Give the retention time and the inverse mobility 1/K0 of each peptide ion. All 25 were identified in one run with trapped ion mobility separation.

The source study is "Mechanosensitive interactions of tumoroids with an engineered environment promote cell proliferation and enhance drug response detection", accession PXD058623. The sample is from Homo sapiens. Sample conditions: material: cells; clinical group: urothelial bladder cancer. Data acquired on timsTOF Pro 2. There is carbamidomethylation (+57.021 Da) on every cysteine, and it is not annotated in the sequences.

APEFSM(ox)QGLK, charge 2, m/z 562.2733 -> 1/K0 0.848, RT 16.6 min
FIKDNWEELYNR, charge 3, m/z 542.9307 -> 1/K0 0.795, RT 28.1 min
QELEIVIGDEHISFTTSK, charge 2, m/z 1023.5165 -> 1/K0 1.205, RT 36.6 min
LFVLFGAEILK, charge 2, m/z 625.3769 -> 1/K0 0.919, RT 42.3 min
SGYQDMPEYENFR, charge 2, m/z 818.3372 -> 1/K0 1.009, RT 25.8 min
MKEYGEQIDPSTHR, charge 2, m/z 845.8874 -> 1/K0 1.009, RT 10.9 min
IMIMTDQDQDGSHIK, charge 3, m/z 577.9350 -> 1/K0 0.802, RT 18.7 min
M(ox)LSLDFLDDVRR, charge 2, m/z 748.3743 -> 1/K0 1.027, RT 35.6 min
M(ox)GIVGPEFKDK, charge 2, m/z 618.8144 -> 1/K0 0.913, RT 15.5 min
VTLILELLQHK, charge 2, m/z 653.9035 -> 1/K0 0.954, RT 39.1 min
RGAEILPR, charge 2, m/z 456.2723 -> 1/K0 0.776, RT 11.4 min
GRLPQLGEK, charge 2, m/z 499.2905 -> 1/K0 0.813, RT 12.5 min
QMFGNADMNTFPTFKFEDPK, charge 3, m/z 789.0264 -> 1/K0 0.930, RT 35.9 min
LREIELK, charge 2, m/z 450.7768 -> 1/K0 0.800, RT 13.4 min
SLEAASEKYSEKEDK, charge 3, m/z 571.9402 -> 1/K0 0.830, RT 8.7 min
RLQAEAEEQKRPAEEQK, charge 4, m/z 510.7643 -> 1/K0 0.781, RT 6.3 min
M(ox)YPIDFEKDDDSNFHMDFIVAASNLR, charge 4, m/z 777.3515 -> 1/K0 0.966, RT 38.5 min
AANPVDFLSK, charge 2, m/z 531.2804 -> 1/K0 0.814, RT 29.4 min
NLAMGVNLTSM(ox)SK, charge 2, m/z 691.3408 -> 1/K0 0.956, RT 24.9 min
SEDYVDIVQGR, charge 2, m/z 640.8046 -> 1/K0 0.910, RT 25.1 min
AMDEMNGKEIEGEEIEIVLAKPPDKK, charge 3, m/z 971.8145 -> 1/K0 1.130, RT 30.6 min
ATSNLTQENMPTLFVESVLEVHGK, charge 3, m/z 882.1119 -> 1/K0 1.055, RT 42.0 min
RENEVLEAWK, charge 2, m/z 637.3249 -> 1/K0 0.904, RT 20.5 min
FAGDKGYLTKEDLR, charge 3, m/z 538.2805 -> 1/K0 0.805, RT 15.6 min
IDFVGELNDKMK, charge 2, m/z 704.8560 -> 1/K0 1.017, RT 29.5 min